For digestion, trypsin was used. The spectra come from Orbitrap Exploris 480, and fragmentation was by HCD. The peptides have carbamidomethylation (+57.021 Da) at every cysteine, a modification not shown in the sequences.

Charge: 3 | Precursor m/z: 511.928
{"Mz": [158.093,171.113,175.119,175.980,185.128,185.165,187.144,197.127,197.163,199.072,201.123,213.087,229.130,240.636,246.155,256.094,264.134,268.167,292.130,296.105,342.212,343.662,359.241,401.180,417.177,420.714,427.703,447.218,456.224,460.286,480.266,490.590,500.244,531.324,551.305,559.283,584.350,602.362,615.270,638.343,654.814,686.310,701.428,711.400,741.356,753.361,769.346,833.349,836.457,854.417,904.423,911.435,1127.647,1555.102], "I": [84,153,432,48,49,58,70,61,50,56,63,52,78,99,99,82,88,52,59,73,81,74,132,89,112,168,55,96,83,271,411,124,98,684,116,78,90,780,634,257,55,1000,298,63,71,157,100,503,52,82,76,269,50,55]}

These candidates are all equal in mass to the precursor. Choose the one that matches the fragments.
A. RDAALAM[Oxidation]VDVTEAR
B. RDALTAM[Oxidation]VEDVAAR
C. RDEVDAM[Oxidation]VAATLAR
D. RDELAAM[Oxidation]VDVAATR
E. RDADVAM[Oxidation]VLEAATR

C, sequence RDEVDAM[Oxidation]VAATLAR. How many b and y ions does each candidate match? 2 for A, 2 for B, 14 for C, 2 for D and 1 for E.

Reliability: secure
Marked peaks: 158.093 -> y1-NH3, 171.113 -> internal VA, 175.119 -> y1, 185.128 -> internal LA, 229.130 -> y2-NH3, 246.155 -> y2, 342.212 -> y3-NH3, 343.662 -> b6(2+), 359.241 -> y3, 401.180 -> b3, 417.177 -> b7(2+), 460.286 -> y4, 500.244 -> b4, 531.324 -> y5, 584.350 -> y6-H2O, 602.362 -> y6, 615.270 -> b5, 686.310 -> b6, 701.428 -> y7, 769.346 -> b7-CH4SO, 833.349 -> b7